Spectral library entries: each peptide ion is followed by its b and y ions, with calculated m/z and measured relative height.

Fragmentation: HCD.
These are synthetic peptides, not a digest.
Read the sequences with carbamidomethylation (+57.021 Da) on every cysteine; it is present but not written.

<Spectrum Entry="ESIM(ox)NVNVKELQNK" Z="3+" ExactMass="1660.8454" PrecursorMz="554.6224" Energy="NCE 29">
<mass_to_charge>131.08 147.11 217.08 261.16 380.22 389.21 429.76 486.78 502.30 536.31 593.33 631.34 666.85 723.39 759.44 766.91 858.50 972.55 1185.66</mass_to_charge>
<int>7 10 11 10 9 4 6 23 7 23 77 20 100 16 15 6 6 16 2</int>
<label>"y2++" "y1" "b2" "y2" "y6++" "y3" "y7++" "y8++" "y4" "y9++" "y10++" "y5" "y11++" "y12++" "y6" "y13++" "y7" "y8" "y10"</label>
</Spectrum>

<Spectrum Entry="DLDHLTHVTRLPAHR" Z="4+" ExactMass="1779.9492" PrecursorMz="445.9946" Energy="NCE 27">
<mass_to_charge>175.12 229.12 362.88 396.56 416.70 425.75 434.26 475.29 479.94 518.29 543.82 555.98 594.34 650.88 695.34 735.40</mass_to_charge>
<int>11 9 11 4 7 22 7 35 35 100 9 4 13 13 2 2</int>
<label>"y1" "b2" "y9+++" "y10+++" "b7++" "y7++" "y11+++" "y8++" "y12+++" "y13+++" "y9++" "y14+++" "y10++" "y11++" "b6" "b13++"</label>
</Spectrum>

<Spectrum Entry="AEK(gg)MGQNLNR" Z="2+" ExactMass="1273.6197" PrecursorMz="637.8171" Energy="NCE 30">
<mass_to_charge>175.12 201.09 289.16 402.25 443.22 516.29 537.78 574.27 602.30 631.29 644.35 701.37 759.35 832.41 986.47 1074.55</mass_to_charge>
<int>8 7 15 8 40 20 55 13 8 2 11 100 4 96 4 17</int>
<label>"y1" "b2" "y2" "y3" "b3" "y4" "y8++" "b4" "y9++" "b5" "y5" "y6" "b6" "y7" "b8" "y8"</label>
</Spectrum>

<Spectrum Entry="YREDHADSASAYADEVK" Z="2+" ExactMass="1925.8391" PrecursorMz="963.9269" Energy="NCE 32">
<mass_to_charge>147.11 246.18 320.17 375.22 449.21 487.70 490.25 523.22 561.29 564.24 566.74 602.25 683.79 701.30 719.31 724.35 772.34 776.82 795.39 841.34 882.40 887.36 890.87 953.46 974.40 1040.49 1045.43 1132.47 1155.52 1203.50 1226.55 1363.61 1366.57 1437.60 1552.63 1681.67</mass_to_charge>
<int>44 66 12 27 7 13 24 14 28 100 30 52 36 18 29 28 20 95 9 86 13 67 23 7 10 32 17 9 6 34 5 23 23 14 33 30</int>
<label>"y1" "y2" "b2" "y3" "b3" "b8++" "y4" "b9++" "y5" "b4" "b10++" "b11++" "b12++" "b5" "b13++" "y6" "b6" "b14++" "y7" "b15++" "y16++" "b7" "b16++" "y9" "b8" "y10" "b9" "b10" "y11" "b11" "y12" "y13" "b12" "b13" "b14" "b15"</label>
</Spectrum>

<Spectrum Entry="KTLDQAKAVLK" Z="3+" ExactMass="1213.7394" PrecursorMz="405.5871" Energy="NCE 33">
<mass_to_charge>147.11 230.15 260.20 279.70 315.22 343.23 359.27 379.25 428.75 430.30 436.76 458.26 478.28 493.31 534.82 543.83 558.40 629.43 657.36 757.49 785.45 856.49 872.52</mass_to_charge>
<int>100 5 49 5 3 3 11 8 11 32 27 14 5 22 3 27 14 14 8 5 3 3 30</int>
<label>"y1" "b2" "y2" "y5++" "y6++" "b3" "y3" "y7++" "b8++" "y4" "y8++" "b4" "b9++" "y9++" "b10++" "y10++" "y5" "y6" "b6" "y7" "b7" "b8" "y8"</label>
</Spectrum>

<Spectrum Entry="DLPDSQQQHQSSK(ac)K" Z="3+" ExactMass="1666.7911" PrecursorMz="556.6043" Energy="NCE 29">
<mass_to_charge>147.11 229.12 317.22 378.70 404.25 491.28 570.79 614.31 619.34 656.29 671.82 720.35 756.40 884.46 1012.52</mass_to_charge>
<int>2 8 2 2 2 5 2 30 5 2 33 100 5 2 2</int>
<label>"y1" "b2" "y2" "y6++" "y3" "y4" "y9++" "y10++" "y5" "b6" "y11++" "y12++" "y6" "y7" "y8"</label>
</Spectrum>

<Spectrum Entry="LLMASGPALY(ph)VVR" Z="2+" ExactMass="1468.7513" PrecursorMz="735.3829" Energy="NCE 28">
<mass_to_charge>175.12 227.18 274.19 358.22 373.26 429.25 449.23 477.74 521.26 556.78 573.31 616.29 622.30 678.84 729.37 800.41 897.46 954.48 1041.51 1112.55 1243.59</mass_to_charge>
<int>10 70 2 26 6 11 22 9 18 9 6 16 20 7 15 9 82 84 100 68 52</int>
<label>"y1" "b2" "y2" "b3" "y3" "b4" "y7++" "y8++" "y9++" "y10++" "b6" "y4" "y11++" "y12++" "y5" "y6" "y7" "y8" "y9" "y10" "y11"</label>
</Spectrum>

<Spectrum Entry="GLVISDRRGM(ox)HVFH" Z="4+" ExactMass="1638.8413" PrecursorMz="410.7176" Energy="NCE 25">
<mass_to_charge>156.08 171.11 303.15 352.52 419.87 457.56 490.59 528.27</mass_to_charge>
<int>9 5 1 2 2 24 100 3</int>
<label>"y1" "b2" "y2" "y8+++" "y10+++" "y11+++" "y12+++" "y8++"</label>
</Spectrum>

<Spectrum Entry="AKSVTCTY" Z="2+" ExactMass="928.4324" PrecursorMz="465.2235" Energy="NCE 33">
<mass_to_charge>182.08 200.14 244.15 283.13 287.17 324.16 386.24 443.16 487.29 544.21 647.32 748.37 858.40</mass_to_charge>
<int>100 26 2 41 10 2 12 10 14 3 11 8 3</int>
<label>"y1" "b2" "b5++" "y2" "b3" "b6++" "b4" "y3" "b5" "y4" "b6" "b7" "y7"</label>
</Spectrum>

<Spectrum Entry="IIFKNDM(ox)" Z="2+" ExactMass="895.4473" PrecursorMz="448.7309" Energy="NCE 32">
<mass_to_charge>166.05 227.18 281.08 395.12 523.22 670.29 783.37</mass_to_charge>
<int>12 17 8 32 31 100 18</int>
<label>"y1" "b2" "y2" "y3" "y4" "y5" "y6"</label>
</Spectrum>